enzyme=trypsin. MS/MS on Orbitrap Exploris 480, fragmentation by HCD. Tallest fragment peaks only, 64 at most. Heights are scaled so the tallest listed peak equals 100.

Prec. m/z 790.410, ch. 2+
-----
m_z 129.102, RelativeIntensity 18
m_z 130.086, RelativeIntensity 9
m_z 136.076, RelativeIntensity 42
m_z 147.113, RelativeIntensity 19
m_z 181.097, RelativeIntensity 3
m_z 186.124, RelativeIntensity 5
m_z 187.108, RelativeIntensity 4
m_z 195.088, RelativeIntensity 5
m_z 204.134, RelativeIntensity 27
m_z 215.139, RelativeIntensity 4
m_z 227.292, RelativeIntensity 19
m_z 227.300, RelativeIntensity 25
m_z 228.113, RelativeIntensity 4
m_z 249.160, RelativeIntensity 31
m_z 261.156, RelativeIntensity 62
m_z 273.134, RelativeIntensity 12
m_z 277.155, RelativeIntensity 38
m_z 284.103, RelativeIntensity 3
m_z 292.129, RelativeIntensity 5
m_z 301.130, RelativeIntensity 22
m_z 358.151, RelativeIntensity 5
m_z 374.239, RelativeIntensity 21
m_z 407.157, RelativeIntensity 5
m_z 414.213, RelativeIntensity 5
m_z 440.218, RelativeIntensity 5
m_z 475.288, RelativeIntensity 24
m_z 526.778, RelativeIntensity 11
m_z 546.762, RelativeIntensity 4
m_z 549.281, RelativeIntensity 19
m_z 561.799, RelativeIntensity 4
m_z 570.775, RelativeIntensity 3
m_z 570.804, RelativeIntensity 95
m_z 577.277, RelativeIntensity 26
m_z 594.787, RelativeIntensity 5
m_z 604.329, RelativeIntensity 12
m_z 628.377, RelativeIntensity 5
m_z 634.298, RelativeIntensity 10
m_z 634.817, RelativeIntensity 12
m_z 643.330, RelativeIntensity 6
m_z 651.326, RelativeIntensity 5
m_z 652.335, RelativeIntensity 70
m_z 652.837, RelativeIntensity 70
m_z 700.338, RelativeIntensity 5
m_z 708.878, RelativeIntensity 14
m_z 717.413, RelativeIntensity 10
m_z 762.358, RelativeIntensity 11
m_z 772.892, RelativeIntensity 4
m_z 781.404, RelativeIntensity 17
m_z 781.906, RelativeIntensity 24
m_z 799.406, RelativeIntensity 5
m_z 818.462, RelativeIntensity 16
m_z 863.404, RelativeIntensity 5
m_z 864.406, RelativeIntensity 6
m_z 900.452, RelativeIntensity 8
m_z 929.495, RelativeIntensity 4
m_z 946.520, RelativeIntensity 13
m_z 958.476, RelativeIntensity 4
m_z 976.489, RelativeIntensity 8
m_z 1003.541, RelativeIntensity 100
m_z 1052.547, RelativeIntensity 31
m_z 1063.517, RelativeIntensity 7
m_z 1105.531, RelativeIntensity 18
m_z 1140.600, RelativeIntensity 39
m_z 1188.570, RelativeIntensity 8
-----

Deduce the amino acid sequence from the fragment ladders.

Given a precursor m/z of 790.410 and a charge of 2+, the neutral mass equals 1578.805 Da.

The y series goes from the C-terminus, and its starting value is water plus a proton (19.018):
y1 147.113: +128.095 = K
y2 204.134: +57.021 = G
y3 261.156: +57.022 = G
y4 374.239: +113.083 = L/I
y5 475.288: +101.049 = T
y6 604.329: +129.041 = E
y7 717.413: +113.084 = L/I
y8 818.462: +101.049 = T
y9 946.520: +128.058 = Q
y10 1003.541: +57.021 = G
y11 1140.600: +137.059 = H
End of the y ladder to MH+: 439.21 = an unresolved gap

b series, N-terminal end first, starting from the mass of a proton (1.007):
b2 277.155: +276.148 = possibly L/I + Y (order not shown)
b3 440.218: +163.063 = Y
b4 577.277: +137.059 = H
b5 634.298: +57.021 = G
b6 762.358: +128.060 = Q
b7 863.404: +101.046 = T
b8 976.489: +113.085 = L/I
b9 1105.531: +129.042 = E

That gives (276.148 Da)YHGQTLETLGGK; these steps do not settle the rest. I and L are not distinguished.

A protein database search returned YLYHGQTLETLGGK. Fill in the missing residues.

- YL: calculated 276.147, observed 276.148
The whole peptide comes to 1578.804 Da, against 1578.805 measured.

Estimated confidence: 0.99
Fragment assignments: 129.102 -> y1-H2O, 130.086 -> y1-NH3, 136.076 -> Y immonium, 147.113 -> y1, 186.124 -> y2-H2O, 187.108 -> y2-NH3, 195.088 -> HG internal, 204.134 -> y2, 215.139 -> TL internal, 249.160 -> a2, 261.156 -> y3, 273.134 -> YH-CO internal, 277.155 -> b2, 301.130 -> YH internal, 358.151 -> YHG internal, 374.239 -> y4, 414.213 -> LYH internal, 440.218 -> b3, 475.288 -> y5, 549.281 -> a4, 561.799 -> y11-H2O++, 570.804 -> y11++, 577.277 -> b4, 594.787 -> b10-H2O++, 604.329 -> y6, 634.298 -> b5, 643.330 -> y12-H2O++, 651.326 -> b11-H2O++, 652.335 -> y12++, 652.837 -> y12++ isotope, 708.878 -> y13++, 717.413 -> y7, 762.358 -> b6, 781.404 -> precursor-H2O++, 781.906 -> precursor-H2O++ isotope, 818.462 -> y8, 863.404 -> b7, 929.495 -> y9-NH3, 946.520 -> y9, 958.476 -> b8-H2O, 976.489 -> b8, 1003.541 -> y10, 1105.531 -> b9, 1140.600 -> y11, 1188.570 -> b10-H2O